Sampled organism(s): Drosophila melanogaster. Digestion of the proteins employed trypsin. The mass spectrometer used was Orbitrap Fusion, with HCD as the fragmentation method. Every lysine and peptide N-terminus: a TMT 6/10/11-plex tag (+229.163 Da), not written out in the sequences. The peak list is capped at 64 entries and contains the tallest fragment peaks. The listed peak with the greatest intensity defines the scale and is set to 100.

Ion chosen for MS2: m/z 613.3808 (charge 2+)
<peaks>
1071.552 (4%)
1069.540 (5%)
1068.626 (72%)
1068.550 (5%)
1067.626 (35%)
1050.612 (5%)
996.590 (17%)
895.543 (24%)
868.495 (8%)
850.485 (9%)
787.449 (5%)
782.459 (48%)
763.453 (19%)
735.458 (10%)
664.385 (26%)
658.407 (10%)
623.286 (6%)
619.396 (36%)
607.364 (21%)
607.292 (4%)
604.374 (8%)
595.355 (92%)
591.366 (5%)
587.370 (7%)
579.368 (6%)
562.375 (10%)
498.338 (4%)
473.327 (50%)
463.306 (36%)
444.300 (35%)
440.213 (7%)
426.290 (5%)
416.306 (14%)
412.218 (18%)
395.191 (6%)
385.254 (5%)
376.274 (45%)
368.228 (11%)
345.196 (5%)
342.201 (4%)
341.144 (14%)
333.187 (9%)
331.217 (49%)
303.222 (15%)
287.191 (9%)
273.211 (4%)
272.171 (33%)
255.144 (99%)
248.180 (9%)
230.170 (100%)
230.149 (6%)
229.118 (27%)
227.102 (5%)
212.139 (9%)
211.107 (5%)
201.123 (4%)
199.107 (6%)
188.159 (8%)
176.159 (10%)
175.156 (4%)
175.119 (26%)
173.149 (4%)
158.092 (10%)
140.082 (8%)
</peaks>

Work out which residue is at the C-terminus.
It is lysine (K).

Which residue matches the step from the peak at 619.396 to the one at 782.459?
Between the peaks lies a gap of 163.063, matching tyrosine (Y), for which the residue mass is 163.063.

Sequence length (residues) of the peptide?
Residue count: 7.

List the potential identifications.
#1 TIYGVSK: 0.99

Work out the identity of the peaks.
  230.170 tag ion
  303.222 a(1)+
  331.217 b(1)+
  376.274 y(1)+
  416.306 a(2)+
  426.290 b(2)-H2O+
  444.300 b(2)+
  463.306 y(2)+
  562.375 y(3)+
  579.368 a(3)+
  604.374 prec-H2O++
  607.364 b(3)+
  619.396 y(4)+
  664.385 b(4)+
  735.458 a(5)+
  763.453 b(5)+
  782.459 y(5)+
  850.485 b(6)+
  895.543 y(6)+

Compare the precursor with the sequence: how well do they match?
By calculation the m/z is 613.3815, which means an error of -1.1 ppm.

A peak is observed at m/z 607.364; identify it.
It is b(3)+ at m/z 607.364: the first 3 residues (TIY), charge 1+.

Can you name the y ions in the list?
y1, y2, y3, y4, y5 and y6.